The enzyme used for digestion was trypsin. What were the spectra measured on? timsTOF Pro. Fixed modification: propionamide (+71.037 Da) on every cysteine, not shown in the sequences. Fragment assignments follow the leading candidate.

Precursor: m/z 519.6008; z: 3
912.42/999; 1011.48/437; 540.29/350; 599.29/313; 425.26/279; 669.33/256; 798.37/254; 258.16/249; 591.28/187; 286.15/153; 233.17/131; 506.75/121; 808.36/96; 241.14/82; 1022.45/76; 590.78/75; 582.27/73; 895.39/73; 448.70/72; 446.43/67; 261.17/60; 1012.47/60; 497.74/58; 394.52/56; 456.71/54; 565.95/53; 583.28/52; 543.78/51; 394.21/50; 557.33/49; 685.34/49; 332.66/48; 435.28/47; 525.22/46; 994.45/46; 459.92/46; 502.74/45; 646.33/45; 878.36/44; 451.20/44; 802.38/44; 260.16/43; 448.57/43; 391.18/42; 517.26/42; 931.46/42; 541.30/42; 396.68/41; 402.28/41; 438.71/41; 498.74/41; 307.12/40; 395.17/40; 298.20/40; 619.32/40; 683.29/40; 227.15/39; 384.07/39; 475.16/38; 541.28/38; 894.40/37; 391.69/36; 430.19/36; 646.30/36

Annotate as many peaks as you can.
425.26 y_3; 540.29 y_4; 669.33 y_5; 798.37 y_6; 912.42 y_7; 456.71 y_7++; 1011.48 y_8; 599.29 y_9++; 391.18 y_6-NH3++; 894.40 y_7-H2O; 895.39 y_7-NH3; 994.45 y_8-NH3; 497.74 y_8-NH3++; 590.78 y_9-NH3++; 233.17 a_2; 258.16 int(VW-CO); 286.15 int(VW)

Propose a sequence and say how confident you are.
FLVWVNEEDHLR [0.99]

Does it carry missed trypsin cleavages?
Zero.

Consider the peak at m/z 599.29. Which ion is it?
It is y_9++ at m/z 599.29: the last 9 residues (WVNEEDHLR), charge 2+.

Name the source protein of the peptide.
Creatine kinase B-type (CKB, P12277), residues 225 to 236 (other genes whose proteins hold it: 1).

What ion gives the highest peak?
The ion y_7 accounts for m/z 912.42: the last 7 residues (NEEDHLR), charge 1+.